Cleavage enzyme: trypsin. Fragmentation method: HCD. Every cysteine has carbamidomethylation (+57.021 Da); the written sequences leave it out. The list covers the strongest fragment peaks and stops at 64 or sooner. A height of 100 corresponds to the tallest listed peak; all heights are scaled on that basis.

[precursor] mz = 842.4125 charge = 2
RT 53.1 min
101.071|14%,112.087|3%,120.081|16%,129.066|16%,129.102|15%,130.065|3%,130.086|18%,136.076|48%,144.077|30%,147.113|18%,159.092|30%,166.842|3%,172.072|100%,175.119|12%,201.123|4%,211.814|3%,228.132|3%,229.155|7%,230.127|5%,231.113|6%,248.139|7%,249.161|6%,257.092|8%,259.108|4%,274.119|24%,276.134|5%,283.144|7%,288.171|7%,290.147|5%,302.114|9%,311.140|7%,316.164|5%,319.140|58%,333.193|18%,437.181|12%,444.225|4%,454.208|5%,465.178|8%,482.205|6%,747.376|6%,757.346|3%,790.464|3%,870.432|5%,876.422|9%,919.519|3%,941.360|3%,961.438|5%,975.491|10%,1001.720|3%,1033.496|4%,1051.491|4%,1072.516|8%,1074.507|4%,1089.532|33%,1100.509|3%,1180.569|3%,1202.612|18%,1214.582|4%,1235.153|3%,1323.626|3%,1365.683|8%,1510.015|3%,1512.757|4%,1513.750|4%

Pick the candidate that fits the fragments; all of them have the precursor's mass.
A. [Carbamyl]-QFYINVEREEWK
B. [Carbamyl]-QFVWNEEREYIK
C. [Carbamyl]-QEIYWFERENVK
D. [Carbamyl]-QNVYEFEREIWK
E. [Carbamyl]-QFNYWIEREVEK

A, that is, [Carbamyl]-QFYINVEREEWK.

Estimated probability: 99%
Fragment ions:
- 101.071: Q immonium
- 112.087: R-NH3 immonium
- 120.081: F immonium
- 129.102: y1-H2O
- 130.086: y1-NH3
- 136.076: Y immonium
- 144.077: a1
- 147.113: y1
- 159.092: W immonium
- 172.072: b1
- 228.132: int(IN)
- 283.144: int(FY-CO)
- 302.114: b2-NH3
- 311.140: int(FY)
- 316.164: y2-NH3
- 319.140: b2
- 333.193: y2
- 444.225: y3-H2O
- 454.208: a3
- 465.178: b3-NH3
- 482.205: b3
- 747.376: y5
- 876.422: y6
- 975.491: y7
- 1072.516: y8-NH3
- 1089.532: y8
- 1202.612: y9
- 1365.683: y10
- 1512.757: y11
- 1513.750: y11 isotope